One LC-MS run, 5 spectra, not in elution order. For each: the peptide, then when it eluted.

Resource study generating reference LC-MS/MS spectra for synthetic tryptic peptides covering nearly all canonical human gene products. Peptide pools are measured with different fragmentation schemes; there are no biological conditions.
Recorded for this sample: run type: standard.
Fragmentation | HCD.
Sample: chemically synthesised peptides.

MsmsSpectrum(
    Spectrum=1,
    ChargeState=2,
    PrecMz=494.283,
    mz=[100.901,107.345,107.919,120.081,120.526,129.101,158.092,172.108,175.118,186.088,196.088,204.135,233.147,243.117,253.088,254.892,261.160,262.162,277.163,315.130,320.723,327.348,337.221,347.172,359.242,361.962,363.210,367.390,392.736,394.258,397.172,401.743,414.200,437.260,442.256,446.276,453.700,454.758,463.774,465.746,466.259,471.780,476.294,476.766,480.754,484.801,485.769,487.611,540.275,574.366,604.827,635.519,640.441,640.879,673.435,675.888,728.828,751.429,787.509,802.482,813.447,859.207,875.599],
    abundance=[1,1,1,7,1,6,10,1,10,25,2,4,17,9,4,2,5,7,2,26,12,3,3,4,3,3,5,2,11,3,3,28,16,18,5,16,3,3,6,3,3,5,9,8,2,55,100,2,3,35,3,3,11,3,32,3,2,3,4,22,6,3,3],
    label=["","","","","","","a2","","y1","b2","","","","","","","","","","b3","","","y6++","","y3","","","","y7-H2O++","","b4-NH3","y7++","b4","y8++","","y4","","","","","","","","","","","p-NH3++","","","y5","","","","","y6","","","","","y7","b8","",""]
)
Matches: {"NAEVKSAIR": "99%"}
Elution time: 46.8 minutes

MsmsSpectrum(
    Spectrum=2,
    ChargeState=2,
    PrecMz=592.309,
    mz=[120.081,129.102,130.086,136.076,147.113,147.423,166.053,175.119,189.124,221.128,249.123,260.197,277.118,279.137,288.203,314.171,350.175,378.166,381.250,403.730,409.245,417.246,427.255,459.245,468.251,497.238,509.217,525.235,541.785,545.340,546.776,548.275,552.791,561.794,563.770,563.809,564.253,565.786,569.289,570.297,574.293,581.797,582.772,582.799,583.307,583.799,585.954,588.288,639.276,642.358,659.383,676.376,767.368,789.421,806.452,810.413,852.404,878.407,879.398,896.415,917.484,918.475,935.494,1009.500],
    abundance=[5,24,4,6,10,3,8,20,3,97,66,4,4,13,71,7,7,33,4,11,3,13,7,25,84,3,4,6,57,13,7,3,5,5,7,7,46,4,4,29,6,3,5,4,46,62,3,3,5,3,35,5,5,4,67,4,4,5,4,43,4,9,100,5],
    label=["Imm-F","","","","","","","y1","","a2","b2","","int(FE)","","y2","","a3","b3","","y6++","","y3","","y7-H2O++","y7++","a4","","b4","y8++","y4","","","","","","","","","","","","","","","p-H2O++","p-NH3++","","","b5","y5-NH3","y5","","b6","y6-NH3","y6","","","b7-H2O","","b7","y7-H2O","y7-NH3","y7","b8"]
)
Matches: {"TFEFNKELR": "99%"}
Elution time: 30.8 minutes

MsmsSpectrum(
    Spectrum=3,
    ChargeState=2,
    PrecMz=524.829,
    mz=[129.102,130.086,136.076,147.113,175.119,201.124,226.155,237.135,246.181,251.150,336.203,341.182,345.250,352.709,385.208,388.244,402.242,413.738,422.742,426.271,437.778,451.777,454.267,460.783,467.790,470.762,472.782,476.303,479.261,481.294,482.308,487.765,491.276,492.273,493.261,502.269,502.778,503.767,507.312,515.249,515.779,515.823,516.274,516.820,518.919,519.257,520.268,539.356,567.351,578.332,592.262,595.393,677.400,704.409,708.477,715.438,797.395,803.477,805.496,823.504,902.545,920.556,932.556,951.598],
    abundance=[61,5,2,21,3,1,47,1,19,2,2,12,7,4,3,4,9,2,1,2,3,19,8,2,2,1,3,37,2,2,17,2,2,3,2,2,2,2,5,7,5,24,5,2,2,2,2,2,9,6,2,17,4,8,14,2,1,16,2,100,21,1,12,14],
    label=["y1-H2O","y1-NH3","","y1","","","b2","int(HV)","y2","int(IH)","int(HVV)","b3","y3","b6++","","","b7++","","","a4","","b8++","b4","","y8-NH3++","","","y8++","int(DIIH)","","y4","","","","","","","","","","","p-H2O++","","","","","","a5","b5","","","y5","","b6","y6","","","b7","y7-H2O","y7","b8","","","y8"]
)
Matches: {"PKDIIHVVK": "99%"}
Elution time: 21.7 minutes

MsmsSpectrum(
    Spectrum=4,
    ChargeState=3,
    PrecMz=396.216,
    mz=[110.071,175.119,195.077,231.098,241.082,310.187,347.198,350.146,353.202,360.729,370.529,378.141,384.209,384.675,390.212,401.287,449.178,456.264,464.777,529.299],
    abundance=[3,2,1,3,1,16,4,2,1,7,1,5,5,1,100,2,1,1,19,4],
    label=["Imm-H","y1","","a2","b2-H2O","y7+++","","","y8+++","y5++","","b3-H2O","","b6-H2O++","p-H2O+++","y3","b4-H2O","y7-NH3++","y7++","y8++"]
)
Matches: {"EEHAYRLLR": "99%"}
Elution time: 21.5 minutes

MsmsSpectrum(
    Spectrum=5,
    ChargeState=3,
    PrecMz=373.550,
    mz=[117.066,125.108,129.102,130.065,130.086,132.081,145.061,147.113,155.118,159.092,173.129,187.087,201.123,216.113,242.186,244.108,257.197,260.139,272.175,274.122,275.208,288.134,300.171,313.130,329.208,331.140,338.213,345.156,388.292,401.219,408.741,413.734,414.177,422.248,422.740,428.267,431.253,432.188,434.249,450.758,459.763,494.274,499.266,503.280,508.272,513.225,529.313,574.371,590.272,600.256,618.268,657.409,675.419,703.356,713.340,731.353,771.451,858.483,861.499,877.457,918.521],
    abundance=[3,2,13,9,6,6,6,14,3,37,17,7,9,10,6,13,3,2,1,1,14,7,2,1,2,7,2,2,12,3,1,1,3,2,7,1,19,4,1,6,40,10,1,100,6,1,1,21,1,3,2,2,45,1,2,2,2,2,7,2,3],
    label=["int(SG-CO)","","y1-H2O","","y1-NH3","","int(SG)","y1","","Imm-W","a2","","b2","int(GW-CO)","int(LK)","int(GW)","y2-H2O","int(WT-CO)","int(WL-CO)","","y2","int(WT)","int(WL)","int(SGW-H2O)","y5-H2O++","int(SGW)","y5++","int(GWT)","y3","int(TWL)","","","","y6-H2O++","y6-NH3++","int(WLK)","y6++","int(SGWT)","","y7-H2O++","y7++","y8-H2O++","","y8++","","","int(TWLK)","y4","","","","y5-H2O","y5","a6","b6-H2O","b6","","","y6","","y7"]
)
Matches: {"LSGWTWLKK": "99%"}
Elution time: 37.9 minutes